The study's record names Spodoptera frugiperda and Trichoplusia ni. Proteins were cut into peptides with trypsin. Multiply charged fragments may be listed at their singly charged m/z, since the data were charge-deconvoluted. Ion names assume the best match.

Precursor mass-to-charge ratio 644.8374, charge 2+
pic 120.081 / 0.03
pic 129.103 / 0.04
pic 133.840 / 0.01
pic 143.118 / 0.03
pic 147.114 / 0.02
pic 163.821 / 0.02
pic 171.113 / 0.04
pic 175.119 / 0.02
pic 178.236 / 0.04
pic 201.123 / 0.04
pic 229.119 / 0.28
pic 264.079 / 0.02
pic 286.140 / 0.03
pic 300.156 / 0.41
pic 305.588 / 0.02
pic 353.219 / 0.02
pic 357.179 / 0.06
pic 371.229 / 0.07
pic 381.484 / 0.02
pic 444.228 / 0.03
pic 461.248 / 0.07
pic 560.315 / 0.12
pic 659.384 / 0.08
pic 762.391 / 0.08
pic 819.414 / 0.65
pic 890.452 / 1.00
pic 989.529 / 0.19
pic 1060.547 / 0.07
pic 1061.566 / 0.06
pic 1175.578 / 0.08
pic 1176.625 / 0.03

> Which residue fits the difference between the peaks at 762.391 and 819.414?
Between the peaks lies a gap of 57.023, matching glycine (G), for which the residue mass is 57.021.

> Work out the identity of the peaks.
175.119 [y1 +R]; 461.248 [y5]; 560.315 [y6 +V]; 659.384 [y7 +V]; 762.391 [y8 +C]; 819.414 [y9 +G]; 890.452 [y10 +A]; 989.529 [y11 +V]; 1060.547 [y12 +A]; 1175.578 [y13 +D]; 229.119 [b2 +ID]; 300.156 [b3 +A]; 201.123 [a2]; 143.118 [int. AV-CO]; 171.113 [int. AV]; 286.140 [int. DAV]; 357.179 [int. DAVA]

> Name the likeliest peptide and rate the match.
IDAVAGCVVTGAGR
Confidence: 0.99

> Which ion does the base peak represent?
Peak m/z 890.452 -> y10: the last 10 residues (AGCVVTGAGR), charge 1+.